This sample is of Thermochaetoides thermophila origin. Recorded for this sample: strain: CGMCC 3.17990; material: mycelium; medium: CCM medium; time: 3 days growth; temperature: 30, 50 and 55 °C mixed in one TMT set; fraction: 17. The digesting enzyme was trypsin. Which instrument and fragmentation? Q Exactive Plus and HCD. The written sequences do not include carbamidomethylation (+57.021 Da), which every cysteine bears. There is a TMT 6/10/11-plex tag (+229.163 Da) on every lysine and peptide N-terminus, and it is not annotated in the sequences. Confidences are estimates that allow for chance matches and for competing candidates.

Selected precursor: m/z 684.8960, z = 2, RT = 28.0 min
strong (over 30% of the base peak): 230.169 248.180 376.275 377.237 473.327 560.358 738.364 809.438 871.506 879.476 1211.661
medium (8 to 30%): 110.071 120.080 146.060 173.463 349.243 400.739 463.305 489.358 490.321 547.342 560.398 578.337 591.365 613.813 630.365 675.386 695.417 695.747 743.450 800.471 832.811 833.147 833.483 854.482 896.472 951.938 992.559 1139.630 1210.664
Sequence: FLGFDSPK
How sure: 0.99
Modified residues: only the fixed ones; Theoretical neutral mass: 1367.7855 Da; Precursor mass error: -5.9 ppm; Intensity explained: 48%; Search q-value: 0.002; Protein match: Lactoylglutathione lyase (CTHT_0043200, G0SAR3); Protein positions: 51-58; Taxon: Chaetomium thermophilum; Precursor neutral mass: 1367.777 Da
Interpreted peaks: y1 (376.28); y2 (473.33); y3 (560.36); y4 (675.39); y6 (879.48); y7 (992.56); b1 (377.24); b2 (490.32); b3 (547.34); b5 (809.44); b6 (896.47); a1 (349.24); F immonium (120.08); intact tag (230.17)